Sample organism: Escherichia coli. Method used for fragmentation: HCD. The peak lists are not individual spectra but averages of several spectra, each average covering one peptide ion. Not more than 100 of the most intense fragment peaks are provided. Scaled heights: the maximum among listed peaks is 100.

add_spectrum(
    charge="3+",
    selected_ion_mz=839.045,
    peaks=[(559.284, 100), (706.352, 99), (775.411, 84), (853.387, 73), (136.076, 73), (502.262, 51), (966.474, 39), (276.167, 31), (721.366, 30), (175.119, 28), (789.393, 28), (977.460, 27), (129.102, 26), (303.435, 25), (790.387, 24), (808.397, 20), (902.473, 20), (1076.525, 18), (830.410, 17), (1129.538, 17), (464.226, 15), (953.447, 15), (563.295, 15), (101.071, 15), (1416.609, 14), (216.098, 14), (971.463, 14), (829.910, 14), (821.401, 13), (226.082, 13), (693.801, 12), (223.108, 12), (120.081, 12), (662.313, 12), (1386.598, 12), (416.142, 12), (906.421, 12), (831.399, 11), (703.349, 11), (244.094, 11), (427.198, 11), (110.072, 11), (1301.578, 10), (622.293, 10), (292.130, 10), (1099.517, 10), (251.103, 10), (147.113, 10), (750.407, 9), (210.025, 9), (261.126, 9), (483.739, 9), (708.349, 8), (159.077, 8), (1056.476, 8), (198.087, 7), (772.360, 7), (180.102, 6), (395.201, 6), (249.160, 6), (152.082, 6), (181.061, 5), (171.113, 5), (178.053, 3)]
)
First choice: GTPAHSAVSYQDGDYLM(+15.99)FGPETR
Match probability: 99%
Modified residues: oxidation on M17 | Calculated monoisotopic mass: 2514.1122 Da | Bonds covered: 16 of 22 | Taxon: Escherichia coli
Marked peaks: y1 = 175.119; y2 = 276.167; y4 = 502.262; y5 = 559.284; y6 = 706.352; y7 = 853.387; y7++ = 427.198; y8 = 966.474; y8++ = 483.739; y9 = 1129.538; y11 = 1301.578; y12 = 1416.609; b2 = 159.077; b5 = 464.226; b7 = 622.293; b8 = 721.366; b9 = 808.397; b10 = 971.463; b11 = 1099.517; b14 = 1386.598; b14++ = 693.801; y7-CH4SO = 789.393; y7-CH4SO++ = 395.201; y8-CH4SO = 902.473; b8-H2O = 703.349; b9-H2O = 790.387; b10-H2O = 953.447; int AV = 171.113; int QD-CO = 216.098; int SY-CO = 223.108; int QD = 244.094; int SY = 251.103; int LM(+15.99) = 261.126; int YQ = 292.130; int QDGD = 416.142; int PAHSAV = 563.295; imm. Q = 101.071; imm. H = 110.072; imm. F = 120.081; imm. Y = 136.076